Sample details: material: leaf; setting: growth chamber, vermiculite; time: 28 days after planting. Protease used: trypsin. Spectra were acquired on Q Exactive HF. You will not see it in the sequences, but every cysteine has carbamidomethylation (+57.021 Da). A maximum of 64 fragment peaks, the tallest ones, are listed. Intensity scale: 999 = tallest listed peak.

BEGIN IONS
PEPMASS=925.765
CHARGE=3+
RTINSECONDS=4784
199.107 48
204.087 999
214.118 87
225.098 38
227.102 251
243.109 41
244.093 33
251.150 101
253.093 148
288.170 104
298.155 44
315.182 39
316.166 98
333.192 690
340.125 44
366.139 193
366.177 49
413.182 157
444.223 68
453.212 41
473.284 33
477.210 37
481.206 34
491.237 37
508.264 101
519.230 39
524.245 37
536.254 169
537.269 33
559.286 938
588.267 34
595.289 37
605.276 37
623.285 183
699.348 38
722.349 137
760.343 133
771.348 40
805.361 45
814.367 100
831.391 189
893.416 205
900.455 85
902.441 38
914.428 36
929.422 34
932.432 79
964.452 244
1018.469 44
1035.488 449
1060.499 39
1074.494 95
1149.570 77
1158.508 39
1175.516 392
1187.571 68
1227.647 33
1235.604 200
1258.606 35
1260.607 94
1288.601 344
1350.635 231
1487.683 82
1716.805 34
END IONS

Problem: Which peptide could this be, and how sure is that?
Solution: VGGANHSHATQDLHDSIAAGNYPEWK
Confidence: high

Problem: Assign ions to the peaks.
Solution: int PE-CO at 199.107, b3 at 214.118, int HS at 225.098, int PE at 227.102, int GAN at 243.109, int QD at 244.093, int LH at 251.150, int HD at 253.093, y2-H2O at 315.182, y2-NH3 at 316.166, y2 at 333.192, int HDS at 340.125, int DLH at 366.177, int PEW at 413.182, y3-H2O at 444.223, int LHDS at 453.212, int DLHD at 481.206, a6 at 508.264, b6-NH3 at 519.230, b6 at 536.254, y4 at 559.286, b12++ at 588.267, b7-H2O at 605.276, b7 at 623.285, y5 at 722.349, b8 at 760.343, b16-H2O++ at 805.361, b16++ at 814.367, b9 at 831.391, y7 at 893.416, b10-H2O at 914.428, b10 at 932.432, y8 at 964.452, y9-NH3 at 1018.469, y9 at 1035.488, b11 at 1060.499, b12-NH3 at 1158.508, b12 at 1175.516, y11 at 1235.604, a13 at 1260.607, b13 at 1288.601, y12 at 1350.635, y13 at 1487.683

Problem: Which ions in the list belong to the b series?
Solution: b3, b6, b7, b8, b9, b10, b11, b12, b13 and b16.